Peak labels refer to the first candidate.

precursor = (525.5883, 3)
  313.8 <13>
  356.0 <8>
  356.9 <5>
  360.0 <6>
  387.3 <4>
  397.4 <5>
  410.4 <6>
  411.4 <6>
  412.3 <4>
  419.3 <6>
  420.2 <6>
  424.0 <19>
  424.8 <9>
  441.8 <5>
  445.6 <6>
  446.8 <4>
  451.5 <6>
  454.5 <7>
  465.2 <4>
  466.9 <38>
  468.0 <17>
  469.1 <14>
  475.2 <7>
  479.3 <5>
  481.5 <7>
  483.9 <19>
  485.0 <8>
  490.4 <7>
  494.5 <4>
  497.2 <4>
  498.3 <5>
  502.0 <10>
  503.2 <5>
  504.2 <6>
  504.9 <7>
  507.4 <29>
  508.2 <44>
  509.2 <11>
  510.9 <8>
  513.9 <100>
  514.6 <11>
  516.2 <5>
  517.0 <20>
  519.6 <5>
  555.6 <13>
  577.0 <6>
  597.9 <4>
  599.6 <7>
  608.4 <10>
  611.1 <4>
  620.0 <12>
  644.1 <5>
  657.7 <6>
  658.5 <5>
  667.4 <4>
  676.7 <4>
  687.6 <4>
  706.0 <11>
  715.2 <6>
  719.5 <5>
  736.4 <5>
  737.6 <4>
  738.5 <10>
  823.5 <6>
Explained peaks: y4 507.4 | y5 +T 608.4 | y6 +Q 736.4 | b6 667.4 | b7 +A 738.5
Possible peptides:
  FGSLFDATQTM(+15.99)VNK, good, 90%
Modified residues: oxidation on M11 | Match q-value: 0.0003 | Residues whose order the peaks leave open: F1-D6, M11-K14

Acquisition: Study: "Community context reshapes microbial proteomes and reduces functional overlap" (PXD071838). The sample was digested using trypsin. The method of fragmentation was CID. Expect fragment mass errors of up to 0.5 m/z.